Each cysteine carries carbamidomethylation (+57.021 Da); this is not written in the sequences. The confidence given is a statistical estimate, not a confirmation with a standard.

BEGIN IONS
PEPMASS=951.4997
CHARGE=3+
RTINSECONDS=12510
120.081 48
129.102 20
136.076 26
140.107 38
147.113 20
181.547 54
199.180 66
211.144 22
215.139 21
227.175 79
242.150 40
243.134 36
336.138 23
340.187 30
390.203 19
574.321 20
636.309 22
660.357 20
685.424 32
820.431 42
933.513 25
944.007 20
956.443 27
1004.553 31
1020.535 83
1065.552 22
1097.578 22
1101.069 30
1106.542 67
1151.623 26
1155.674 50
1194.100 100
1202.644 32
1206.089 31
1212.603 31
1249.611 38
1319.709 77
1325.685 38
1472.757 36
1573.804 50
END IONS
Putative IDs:
1) ELFVQSEIFPLETPAFAIK(prop)EQGFR, 0.40
Peak assignments: {"636.309": "y5", "820.431": "y6 +K(prop)", "933.513": "y7 +I", "1004.553": "y8 +A", "1151.623": "y9 +F", "1319.709": "y11 +PA", "660.357": "y11++", "243.134": "b2 +EL", "390.203": "b3 +F", "215.139": "a2", "340.187": "int. PLE", "120.081": "imm(F)"}

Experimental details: Species in the dataset: Escherichia coli and Homo sapiens. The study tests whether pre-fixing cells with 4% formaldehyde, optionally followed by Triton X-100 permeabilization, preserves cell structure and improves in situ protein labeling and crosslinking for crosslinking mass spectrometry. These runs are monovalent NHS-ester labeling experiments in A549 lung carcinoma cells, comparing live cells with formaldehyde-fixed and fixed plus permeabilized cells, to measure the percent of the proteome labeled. The sample: strain: A549; material: cells; treatment: no fixation; dose: 1 mM labeling reagent; time: 30 min labeling; medium: Ham's F-12K with 10% FBS. The digest was prepared with trypsin. Instrument: Orbitrap Eclipse; fragmentation: HCD.